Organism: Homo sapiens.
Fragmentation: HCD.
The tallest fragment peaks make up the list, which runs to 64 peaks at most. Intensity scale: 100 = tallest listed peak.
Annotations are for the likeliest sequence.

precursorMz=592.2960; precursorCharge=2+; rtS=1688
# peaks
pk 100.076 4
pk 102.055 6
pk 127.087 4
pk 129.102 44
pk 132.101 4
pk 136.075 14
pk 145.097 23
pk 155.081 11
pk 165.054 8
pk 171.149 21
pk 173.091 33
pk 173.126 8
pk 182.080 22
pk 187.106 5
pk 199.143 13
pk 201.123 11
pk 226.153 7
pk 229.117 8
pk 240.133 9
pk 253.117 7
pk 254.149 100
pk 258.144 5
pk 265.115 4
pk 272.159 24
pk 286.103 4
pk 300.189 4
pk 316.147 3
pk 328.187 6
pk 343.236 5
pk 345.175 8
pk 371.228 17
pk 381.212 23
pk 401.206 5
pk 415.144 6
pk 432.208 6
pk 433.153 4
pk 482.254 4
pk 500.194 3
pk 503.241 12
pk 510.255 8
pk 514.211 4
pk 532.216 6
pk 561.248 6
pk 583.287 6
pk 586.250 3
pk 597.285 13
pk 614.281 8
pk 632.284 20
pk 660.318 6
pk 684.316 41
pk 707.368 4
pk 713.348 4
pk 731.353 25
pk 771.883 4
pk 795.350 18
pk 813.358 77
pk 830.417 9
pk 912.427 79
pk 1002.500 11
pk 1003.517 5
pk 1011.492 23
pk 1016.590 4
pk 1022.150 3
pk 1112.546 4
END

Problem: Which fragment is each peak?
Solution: 102.06 (imm(E)), 136.08 (imm(Y)), 145.10 (a2), 155.08 (b2-H2O), 171.15 (int. VV-CO), 173.09 (b2), 173.13 (int. TV-CO), 182.08 (y1), 199.14 (int. VV), 201.12 (int. TV), 229.12 (int. VE), 240.13 (int. EK-H2O), 253.12 (y2), 254.15 (b3-H2O), 258.14 (int. EK), 272.16 (b3), 300.19 (int. TVV), 316.15 (int. VES), 328.19 (int. VVE), 345.18 (int. SEK), 371.23 (b4), 381.21 (y3), 432.21 (int. SSEK), 433.15 (int. ESSE), 482.25 (b5-H2O), 510.26 (y4), 583.29 (parent-H2O++), 597.29 (y5), 684.32 (y6), 795.35 (y7-H2O), 813.36 (y7), 912.43 (y8), 1002.50 (b10), 1011.49 (y9), 1112.55 (y10)

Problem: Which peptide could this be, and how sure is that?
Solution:
- ATVVESSEKAY: 0.99

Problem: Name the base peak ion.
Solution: m/z 254.149: b3-H2O, the first 3 residues (ATV), charge 1+ after loss of water.